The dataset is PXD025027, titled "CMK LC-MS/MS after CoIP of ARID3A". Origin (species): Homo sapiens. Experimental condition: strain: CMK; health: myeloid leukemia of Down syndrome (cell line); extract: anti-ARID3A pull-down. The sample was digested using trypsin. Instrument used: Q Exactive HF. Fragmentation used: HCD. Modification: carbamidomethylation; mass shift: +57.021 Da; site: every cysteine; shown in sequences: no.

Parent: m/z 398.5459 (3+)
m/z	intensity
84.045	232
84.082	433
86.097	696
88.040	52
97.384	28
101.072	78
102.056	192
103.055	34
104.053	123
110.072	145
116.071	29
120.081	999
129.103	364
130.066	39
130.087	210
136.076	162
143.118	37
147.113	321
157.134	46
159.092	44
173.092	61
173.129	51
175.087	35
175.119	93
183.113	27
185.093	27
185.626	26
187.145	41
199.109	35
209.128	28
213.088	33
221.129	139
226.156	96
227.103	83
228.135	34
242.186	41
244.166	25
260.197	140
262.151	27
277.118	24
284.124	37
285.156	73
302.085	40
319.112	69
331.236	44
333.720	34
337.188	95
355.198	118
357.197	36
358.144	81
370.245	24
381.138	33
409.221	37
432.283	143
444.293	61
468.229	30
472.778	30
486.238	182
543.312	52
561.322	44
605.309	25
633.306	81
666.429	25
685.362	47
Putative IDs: {"KPEMFETAIK": "firm, 99%"}
Modified residues: none
Molecular formula: C54H88N12O16S
Calculated mass: 1192.6162 Da
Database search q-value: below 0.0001
Species: Homo sapiens
Interpreted peaks:
84.045	232	E-H2O immonium
84.082	433	K-NH3 immonium
86.097	696	L/I immonium
88.040	52	none
97.384	28	none
101.072	78	none
102.056	192	E immonium
103.055	34	none
104.053	123	M immonium
110.072	145	none
116.071	29	none
120.081	999	F immonium
129.103	364	y1-H2O
130.066	39	none
130.087	210	y1-NH3
136.076	162	none
143.118	37	none
147.113	321	y1
157.134	46	none
159.092	44	none
173.092	61	int(TA)
173.129	51	none
175.087	35	none
175.119	93	none
183.113	27	none
185.093	27	none
185.626	26	none
187.145	41	none
199.109	35	int(PE-CO)
209.128	28	b2-NH3
213.088	33	none
221.129	139	none
226.156	96	b2
227.103	83	int(PE)
228.135	34	none
242.186	41	y2-H2O
244.166	25	none
260.197	140	y2
262.151	27	none
277.118	24	int(FE)
284.124	37	none
285.156	73	none
302.085	40	none
319.112	69	none
331.236	44	y3
333.720	34	none
337.188	95	b3-H2O
355.198	118	b3
357.197	36	none
358.144	81	int(PEM)
370.245	24	none
381.138	33	none
409.221	37	none
432.283	143	y4
444.293	61	none
468.229	30	b4-H2O
472.778	30	none
486.238	182	b4
543.312	52	y5-H2O
561.322	44	y5
605.309	25	a5
633.306	81	b5
666.429	25	none
685.362	47	none